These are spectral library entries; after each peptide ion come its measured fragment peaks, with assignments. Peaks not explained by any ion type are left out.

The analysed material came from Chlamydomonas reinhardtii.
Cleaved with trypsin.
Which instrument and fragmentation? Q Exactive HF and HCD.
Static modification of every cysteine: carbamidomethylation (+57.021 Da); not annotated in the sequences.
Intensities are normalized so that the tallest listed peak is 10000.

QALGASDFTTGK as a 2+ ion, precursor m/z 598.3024
101.072[2922] a1+,120.081[4431] Imm-F,129.066[1831] internal GA,
129.102[3047] y1-H2O+,130.086[1588] y1-NH3+,143.118[691] internal LG-CO,
147.113[2664] y1+,157.134[3176] internal AL-CO,159.076[609] internal AS,
171.113[1859] internal LG,172.108[9131] a2+,182.093[10000] b2-H2O+,
183.077[2042] b2-NH3+,183.094[530] b2-H2O+ M+1,185.129[2227] internal AL,
186.124[1224] y2-H2O+,187.108[506] y2-NH3+,200.103[7603] b2+,
204.134[5674] y2+,216.097[439] internal GAS,235.107[1033] internal DF-CO,
242.149[653] internal ALG,263.103[608] internal DF,274.104[512] internal ASD,
287.170[748] y3-H2O+,295.177[1649] b3-H2O+,296.160[9009] b3-NH3+,
305.182[7554] y3+,313.187[3972] b3+,331.125[748] internal GASD,
350.136[432] internal SDF,352.200[1322] b4-H2O+,353.181[6187] b4-NH3+,
388.219[413] y4-H2O+,406.230[4656] y4+,423.235[577] b5-H2O+,
424.221[639] b5-NH3+,451.184[440] internal SDFT,535.290[610] y5-H2O+,
553.298[5244] y5+,589.296[4160] parent-H2O++,625.295[2266] b7-H2O+,
668.325[2305] y6+,755.358[6997] y7+,772.357[950] b8-H2O+,
826.391[3306] y8+,865.401[1172] y9-H2O+,873.403[645] b9-H2O+,
883.416[9756] y9+,978.484[482] y10-H2O+,996.497[5249] y10+
ID confidence: very high, 99%

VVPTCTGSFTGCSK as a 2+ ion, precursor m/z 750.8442
120.081[3589] Imm-F,129.102[2356] y1-H2O+,133.043[2159] Imm-C(cam),
147.112[1753] y1+,171.149[10000] a2+,199.144[3572] b2+,
234.145[2563] y2+,341.127[3442] internal PTC-H2O,359.139[2073] internal PTC,
451.196[2886] y4+,463.703[1460] y9-H2O++,552.245[3391] y5+,
642.772[1120] y12-H2O++,651.778[6626] y12++,699.314[1627] y6+,
786.346[2010] y7+,843.358[5674] y8+,944.419[5781] y9+,
1086.431[1064] y10-H2O+,1104.452[7480] y10+,1205.490[4524] y11+,
1284.529[1344] y12-H2O+,1302.542[4448] y12+
ID confidence: very high, 99%

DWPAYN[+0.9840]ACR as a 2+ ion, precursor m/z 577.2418
136.076[10000] Imm-Y,159.091[1364] Imm-W,175.119[4539] y1+,
274.119[8691] a2+,284.103[1371] b2-H2O+,302.112[2676] b2+,
406.185[9253] y3+,426.687[3345] y7++,521.211[5825] y4+,
684.274[7100] y5+,755.313[6143] y6+,852.367[6934] y7+
ID confidence: very high, 99%

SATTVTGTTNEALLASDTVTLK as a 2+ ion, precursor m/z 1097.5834
129.102[1937] y1-H2O+,130.086[1598] y1-NH3+,131.081[1046] a2+,
147.113[2654] y1+,159.077[2266] b2+,173.128[1176] internal TV-CO,
183.113[1157] internal TV-H2O,201.123[1918] internal TV,242.113[2961] b3-H2O+,
260.125[1301] b3+,260.196[879] y2+,284.162[2119] internal TTV-H2O,
302.170[810] internal TTV,343.161[10000] b4-H2O+,359.194[870] internal TVTG,
361.171[1598] b4+,361.243[3804] y3+,432.244[1294] a5+,
442.229[5000] b5-H2O+,460.238[1520] b5+,543.276[1858] b6-H2O+,
561.362[2455] y5+,676.390[901] y6+,763.423[4133] y7+,
834.458[5874] y8+,947.544[4331] y9+,1045.471[971] b11-H2O+,
1060.634[2522] y10+,1089.041[847] parent-NH3++,1131.672[2231] y11+,
1260.692[1532] y12+,1374.731[1488] y13+,1475.812[2849] y14+,
1576.820[1841] y15+,1615.834[782] y16-H2O+,1633.872[3325] y16+,
1717.866[822] y17-NH3+,1734.908[3252] y17+
ID confidence: very high, 99%